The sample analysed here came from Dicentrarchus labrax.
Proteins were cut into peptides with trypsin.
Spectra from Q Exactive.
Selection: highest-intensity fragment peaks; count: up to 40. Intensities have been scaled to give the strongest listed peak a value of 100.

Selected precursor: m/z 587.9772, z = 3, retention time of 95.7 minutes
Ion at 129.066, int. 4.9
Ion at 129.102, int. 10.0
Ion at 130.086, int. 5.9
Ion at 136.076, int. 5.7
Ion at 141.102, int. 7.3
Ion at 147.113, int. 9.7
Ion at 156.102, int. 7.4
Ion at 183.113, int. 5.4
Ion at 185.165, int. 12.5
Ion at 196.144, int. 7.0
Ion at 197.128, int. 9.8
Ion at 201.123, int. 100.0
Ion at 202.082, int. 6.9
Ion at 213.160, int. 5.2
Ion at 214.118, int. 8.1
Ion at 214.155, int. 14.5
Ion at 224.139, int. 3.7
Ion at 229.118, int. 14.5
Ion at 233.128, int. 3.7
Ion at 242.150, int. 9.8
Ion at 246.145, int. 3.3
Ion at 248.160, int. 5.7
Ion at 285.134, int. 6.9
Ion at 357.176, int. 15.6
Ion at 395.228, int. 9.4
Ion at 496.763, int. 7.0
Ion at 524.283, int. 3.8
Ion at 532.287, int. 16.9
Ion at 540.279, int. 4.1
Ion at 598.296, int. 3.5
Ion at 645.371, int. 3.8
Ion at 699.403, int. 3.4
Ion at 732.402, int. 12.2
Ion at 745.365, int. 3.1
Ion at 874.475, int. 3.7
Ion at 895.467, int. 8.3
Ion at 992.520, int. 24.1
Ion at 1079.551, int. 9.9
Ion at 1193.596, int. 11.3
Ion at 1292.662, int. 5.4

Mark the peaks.
147.113 [y1 +K], 248.160 [y2 +T], 395.228 [y3 +F], 532.287 [y4 +H], 645.371 [y5 +I], 732.402 [y6 +S], 895.467 [y7 +Y], 992.520 [y8 +P], 496.763 [y8++], 1079.551 [y9 +S], 540.279 [y9++], 1193.596 [y10 +N], 1292.662 [y11 +V], 229.118 [b2 +DI], 357.176 [b3 +Q], 129.102 [y1-H2O], 130.086 [y1-NH3], 201.123 [a2], 185.165 [internal IV-CO], 202.082 [internal NS], 213.160 [internal IV], 214.118 [internal VN], 214.155 [internal IQ-CO], 242.150 [internal IQ], 285.134 [internal HF], 598.296 [internal PYSIH], 745.365 [internal PYSIHF], 136.076 [imm. Y]

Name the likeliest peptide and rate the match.
#1 DIQIVNSPYSIHFTK	high